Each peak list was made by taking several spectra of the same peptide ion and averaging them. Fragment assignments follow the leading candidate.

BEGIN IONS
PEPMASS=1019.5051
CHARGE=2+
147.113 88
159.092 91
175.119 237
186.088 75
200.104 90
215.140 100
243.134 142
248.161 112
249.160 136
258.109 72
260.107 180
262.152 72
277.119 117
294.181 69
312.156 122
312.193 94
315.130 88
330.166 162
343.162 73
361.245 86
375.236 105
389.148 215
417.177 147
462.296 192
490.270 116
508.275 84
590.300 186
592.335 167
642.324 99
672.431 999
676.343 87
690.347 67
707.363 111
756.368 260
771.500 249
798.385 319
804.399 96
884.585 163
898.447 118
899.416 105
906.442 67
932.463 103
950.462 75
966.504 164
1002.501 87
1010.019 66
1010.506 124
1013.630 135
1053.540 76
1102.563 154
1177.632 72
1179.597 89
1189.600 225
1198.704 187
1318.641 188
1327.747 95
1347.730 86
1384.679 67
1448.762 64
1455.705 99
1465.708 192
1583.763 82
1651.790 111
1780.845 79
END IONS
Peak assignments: {"y1": 175.119, "y4": 592.335, "y5": 707.363, "y9": 1179.597, "y9++": 590.300, "y13++": 798.385, "y15++": 898.447, "b2": 243.134, "b3": 330.166, "b16++": 932.463, "b3-H2O": 312.156, "a2": 215.140, "precursor-H2O++": 1010.506, "internal PGFD": 417.177}
Leading candidate: LESIPGFDIFPDDNRFR
Assignment confidence: 90%
PTMs: none
Formula: C93H136N24O28
Matched intensity: 24%
Protein match: Thymidine phosphorylase (deoA, P07650)
Location: 127-143
Species: Escherichia coli
Order not shown by the fragments: L1-E2, P5-D8, I9-D12, N14-F16

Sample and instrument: The origin of the sample is Escherichia coli. Acquired with HCD fragmentation.